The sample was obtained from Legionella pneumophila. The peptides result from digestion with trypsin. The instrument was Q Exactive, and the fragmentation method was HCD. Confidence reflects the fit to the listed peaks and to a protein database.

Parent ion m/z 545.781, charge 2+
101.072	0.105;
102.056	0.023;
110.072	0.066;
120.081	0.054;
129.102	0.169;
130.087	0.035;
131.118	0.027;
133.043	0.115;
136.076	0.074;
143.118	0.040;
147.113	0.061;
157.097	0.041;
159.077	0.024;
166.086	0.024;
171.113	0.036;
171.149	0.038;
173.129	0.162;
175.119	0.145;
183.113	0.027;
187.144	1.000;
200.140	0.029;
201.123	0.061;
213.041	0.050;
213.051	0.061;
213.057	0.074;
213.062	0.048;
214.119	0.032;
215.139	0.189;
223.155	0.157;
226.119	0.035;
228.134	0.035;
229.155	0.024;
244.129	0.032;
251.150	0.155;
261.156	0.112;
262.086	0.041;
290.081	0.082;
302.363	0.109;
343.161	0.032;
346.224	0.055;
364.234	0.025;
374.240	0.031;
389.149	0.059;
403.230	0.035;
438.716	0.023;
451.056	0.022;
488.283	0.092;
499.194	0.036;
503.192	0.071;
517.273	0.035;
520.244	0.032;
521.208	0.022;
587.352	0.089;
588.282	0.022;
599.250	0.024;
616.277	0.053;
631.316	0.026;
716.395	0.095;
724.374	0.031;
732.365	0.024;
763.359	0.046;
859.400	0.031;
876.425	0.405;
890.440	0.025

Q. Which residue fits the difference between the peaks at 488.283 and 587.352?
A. With a residue mass of 99.068, valine (V) matches the gap of 99.069.

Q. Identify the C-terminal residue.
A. K = lysine.

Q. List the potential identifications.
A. TLC[+57.0215]EVNINK
Confidence in the match: high, 99%

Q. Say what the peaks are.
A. 102.056 imm(E), 129.102 y1-18, 130.087 y1-17, 133.043 imm(C(cam)), 147.113 y1, 187.144 a2, 200.140 int(NI-28), 214.119 int(VN), 215.139 b2, 228.134 int(NI), 244.129 y2-17, 261.156 y2, 262.086 int(C[+57.0215]E-28), 290.081 int(C[+57.0215]E), 343.161 int(EVN), 374.240 y3, 389.149 int(C[+57.0215]EV), 438.716 y7^2, 488.283 y4, 503.192 int(C[+57.0215]EVN), 587.352 y5, 716.395 y6, 859.400 y7-17, 876.425 y7

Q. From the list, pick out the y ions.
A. y1, y2, y3, y4, y5, y6 and y7.

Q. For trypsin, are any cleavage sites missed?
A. None present.

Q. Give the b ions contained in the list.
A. b2.